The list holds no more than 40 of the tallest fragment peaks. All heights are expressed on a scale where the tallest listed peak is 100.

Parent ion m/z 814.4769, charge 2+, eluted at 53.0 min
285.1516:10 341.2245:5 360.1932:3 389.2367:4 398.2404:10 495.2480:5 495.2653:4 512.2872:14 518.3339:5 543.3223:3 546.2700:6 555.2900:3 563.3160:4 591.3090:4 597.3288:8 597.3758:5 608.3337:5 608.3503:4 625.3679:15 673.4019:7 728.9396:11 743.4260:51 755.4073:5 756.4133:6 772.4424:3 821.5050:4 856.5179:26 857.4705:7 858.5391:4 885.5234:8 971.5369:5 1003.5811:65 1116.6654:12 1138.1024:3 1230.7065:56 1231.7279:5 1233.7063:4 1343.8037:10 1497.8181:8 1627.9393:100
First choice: GNIINIFLPEKELK
Posterior probability: 99%
Alternatives: -
Modified residues: none
Molecular formula: C76H126N18O21
Calculated monoisotopic mass: 1626.9345 Da
Explained intensity: 82%
Bond coverage: 8 of 13
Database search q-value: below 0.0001
Precursor neutral mass: 1626.939 Da
Explained peaks:
b3+ 285.1516
y3+ 389.2367
b4+ 398.2404
b5-NH3+ 495.2480
b5+ 512.2872
internal PEKEL 597.3288
a6+ 597.3758
b6-NH3+ 608.3337
b6+ 625.3679
y12++ 728.9396
y6+ 743.4260
b7-NH3+ 755.4073
b7+ 772.4424
y7+ 856.5179
b8+ 885.5234
y8+ 1003.5811
y9+ 1116.6654
y10+ 1230.7065
y11+ 1343.8037
precursor+ 1627.9393

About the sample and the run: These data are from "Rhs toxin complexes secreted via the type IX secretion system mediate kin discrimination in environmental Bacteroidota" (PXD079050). Taxon: Chryseobacterium nematophagum. The digesting enzyme was trypsin. MS used: timsTOF HT.